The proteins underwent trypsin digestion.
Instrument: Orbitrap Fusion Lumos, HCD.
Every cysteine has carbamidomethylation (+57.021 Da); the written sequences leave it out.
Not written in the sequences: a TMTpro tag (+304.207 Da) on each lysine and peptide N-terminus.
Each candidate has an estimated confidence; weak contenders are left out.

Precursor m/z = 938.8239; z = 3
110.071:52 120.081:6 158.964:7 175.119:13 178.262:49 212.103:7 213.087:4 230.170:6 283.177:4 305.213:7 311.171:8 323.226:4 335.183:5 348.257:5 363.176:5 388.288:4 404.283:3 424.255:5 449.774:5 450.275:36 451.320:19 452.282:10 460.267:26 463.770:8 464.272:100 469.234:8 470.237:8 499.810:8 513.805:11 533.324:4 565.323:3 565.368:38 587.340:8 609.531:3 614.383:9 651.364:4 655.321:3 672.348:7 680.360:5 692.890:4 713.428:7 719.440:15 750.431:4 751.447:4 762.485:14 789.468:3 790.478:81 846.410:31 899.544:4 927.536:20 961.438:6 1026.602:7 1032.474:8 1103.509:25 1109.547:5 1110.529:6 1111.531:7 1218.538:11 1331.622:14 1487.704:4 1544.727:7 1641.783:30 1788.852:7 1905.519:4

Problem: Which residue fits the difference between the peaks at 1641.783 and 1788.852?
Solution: gap=147.069; residue=phenylalanine (F); residue mass=147.068

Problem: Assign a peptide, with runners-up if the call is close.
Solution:
1. FLPGAHVFPGGVLDAADSSPDWVR 99%

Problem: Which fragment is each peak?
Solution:
110.071 → immonium H
120.081 → immonium F
175.119 → y1
212.103 → internal PGG
213.087 → internal PD
305.213 → intact tag
311.171 → internal PGGV
363.176 → internal PGAH
424.255 → internal PGGVL
452.282 → b1
460.267 → y3
464.272 → b6^2
513.805 → b7^2
565.368 → b2
587.340 → b8^2
655.321 → y5-17
672.348 → y5
692.890 → b11^2
719.440 → b4
762.485 → a5
790.478 → b5
846.410 → y7
899.544 → a6
927.536 → b6
961.438 → y8
1026.602 → b7
1032.474 → y9
1103.509 → y10
1218.538 → y11
1331.622 → y12
1487.704 → y14
1544.727 → y15
1641.783 → y16
1788.852 → y17